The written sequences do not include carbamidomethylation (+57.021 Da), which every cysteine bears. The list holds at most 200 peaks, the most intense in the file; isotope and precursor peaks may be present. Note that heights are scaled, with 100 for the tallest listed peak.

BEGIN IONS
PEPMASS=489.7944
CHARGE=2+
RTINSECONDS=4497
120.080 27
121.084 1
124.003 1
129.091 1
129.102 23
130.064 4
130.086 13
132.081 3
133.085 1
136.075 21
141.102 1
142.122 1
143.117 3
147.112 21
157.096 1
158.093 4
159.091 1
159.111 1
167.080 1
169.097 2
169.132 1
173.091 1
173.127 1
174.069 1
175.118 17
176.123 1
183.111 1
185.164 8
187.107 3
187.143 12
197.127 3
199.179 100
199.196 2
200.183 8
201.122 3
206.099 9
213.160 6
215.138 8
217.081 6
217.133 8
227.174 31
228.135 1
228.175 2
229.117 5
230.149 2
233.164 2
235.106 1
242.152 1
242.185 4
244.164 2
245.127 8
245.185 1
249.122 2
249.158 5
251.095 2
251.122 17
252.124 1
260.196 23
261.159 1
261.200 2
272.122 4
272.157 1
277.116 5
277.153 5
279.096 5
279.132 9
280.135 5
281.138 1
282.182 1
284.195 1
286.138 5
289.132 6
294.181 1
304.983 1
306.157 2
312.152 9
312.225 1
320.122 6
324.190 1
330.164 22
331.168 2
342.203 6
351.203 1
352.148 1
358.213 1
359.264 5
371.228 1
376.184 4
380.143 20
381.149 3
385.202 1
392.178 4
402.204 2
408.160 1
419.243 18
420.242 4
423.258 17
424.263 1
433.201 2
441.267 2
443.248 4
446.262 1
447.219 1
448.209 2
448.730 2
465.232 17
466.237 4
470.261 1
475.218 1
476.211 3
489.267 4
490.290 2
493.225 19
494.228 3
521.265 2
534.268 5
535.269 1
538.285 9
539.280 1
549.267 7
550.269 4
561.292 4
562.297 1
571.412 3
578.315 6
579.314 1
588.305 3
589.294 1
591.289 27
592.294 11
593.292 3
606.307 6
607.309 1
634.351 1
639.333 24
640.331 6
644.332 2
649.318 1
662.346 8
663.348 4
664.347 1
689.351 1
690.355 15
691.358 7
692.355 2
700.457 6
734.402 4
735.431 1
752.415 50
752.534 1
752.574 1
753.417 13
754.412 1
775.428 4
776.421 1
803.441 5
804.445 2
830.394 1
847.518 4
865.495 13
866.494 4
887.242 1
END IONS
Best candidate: LLLTDYLK
Est. probability: 0.99
Mods: none; Mass error: -5.6 ppm; Matched intensity: 49%; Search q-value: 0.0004; Neutral mass: 977.574 Da; Stretches of unproven order: none
Peak annotations: 199.179 a(2)+, 752.415 y(6)+, 227.174 b(2)+, 639.333 y(5)+, 260.196 y(2)+, 129.102 y(1)-H2O+, 330.164 int(LTD), 136.075 immonium Y, 147.112 y(1)+, 380.143 int(TDY), 493.225 int(LTDY), 423.258 y(3)+, 753.417 y(6)+ isotope, 130.086 y(1)-NH3+, 865.495 y(7)+, 538.285 y(4)+, 312.152 int(LTD-H2O), 200.183 a(2)+ isotope, 640.331 y(5)+ isotope, 242.185 y(2)-H2O+, 392.178 int(DYL), 866.494 y(7)+ isotope, 734.402 y(6)-H2O+, 443.248 int(LLTD), 494.228 int(LTDY) isotope, 381.149 int(TDY) isotope, 331.168 int(LTD) isotope, 261.200 y(2)+ isotope, 228.175 b(2)+ isotope, 424.263 y(3)+ isotope
Likely interfering peptide: TKGDFILVGDLMR, charge 3, m/z 488.93; its peaks: 175.118 y(1)+, 230.149 b(2)+, 306.157 y(2)+, 419.243 y(3)+, 534.268 y(4)+, 549.267 b(5)+, 591.289 y(5)+, 662.346 b(6)+, 690.355 y(6)+, 775.428 b(7)+, 803.441 y(7)+

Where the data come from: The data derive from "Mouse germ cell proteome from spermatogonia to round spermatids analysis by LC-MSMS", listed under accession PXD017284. This sample is of Mus musculus origin. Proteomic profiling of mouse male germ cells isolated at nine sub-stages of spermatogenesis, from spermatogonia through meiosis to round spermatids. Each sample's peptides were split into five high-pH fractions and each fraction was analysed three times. Lysis in urea/thiourea/SDS buffer, DTT reduction, IAM alkylation, trypsin digestion; high-pH reversed-phase fractionation into five fractions; Ultimate 3000 nanoLC with Q Exactive HF data-dependent MS/MS. Sample conditions: material: male germ cells; fraction: fraction 4. Cleaved with trypsin. The instrument was Q Exactive HF, and the fragmentation method was HCD.